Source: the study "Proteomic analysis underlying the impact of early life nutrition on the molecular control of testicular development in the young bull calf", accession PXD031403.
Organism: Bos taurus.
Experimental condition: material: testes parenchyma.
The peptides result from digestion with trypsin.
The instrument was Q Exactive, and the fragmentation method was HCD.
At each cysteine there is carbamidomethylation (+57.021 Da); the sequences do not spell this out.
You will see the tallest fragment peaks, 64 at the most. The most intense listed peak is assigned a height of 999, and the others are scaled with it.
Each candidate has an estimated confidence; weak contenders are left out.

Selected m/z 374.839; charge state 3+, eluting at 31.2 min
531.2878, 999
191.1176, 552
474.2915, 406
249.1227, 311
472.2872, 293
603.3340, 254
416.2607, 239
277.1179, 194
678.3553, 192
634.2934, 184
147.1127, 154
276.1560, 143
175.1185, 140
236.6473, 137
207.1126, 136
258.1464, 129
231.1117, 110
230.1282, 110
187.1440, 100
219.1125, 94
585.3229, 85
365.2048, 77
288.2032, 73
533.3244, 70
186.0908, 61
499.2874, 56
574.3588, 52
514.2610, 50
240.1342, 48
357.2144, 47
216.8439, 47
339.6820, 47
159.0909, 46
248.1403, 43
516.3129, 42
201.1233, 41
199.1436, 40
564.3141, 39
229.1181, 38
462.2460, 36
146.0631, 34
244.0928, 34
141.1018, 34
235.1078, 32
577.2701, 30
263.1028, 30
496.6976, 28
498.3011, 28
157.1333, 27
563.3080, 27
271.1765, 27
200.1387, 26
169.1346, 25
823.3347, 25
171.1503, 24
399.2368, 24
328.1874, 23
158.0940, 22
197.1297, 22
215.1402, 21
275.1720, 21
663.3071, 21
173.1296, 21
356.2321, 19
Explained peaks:
y1: 147.1127
y5: 663.3071
y6: 823.3347
y7-NH3++: 496.6976
W immonium: 159.0909
Peptide: LWCTYHDK
Confidence: 55%
Other contenders: MLQDGCELR isolated at M+1 - 10%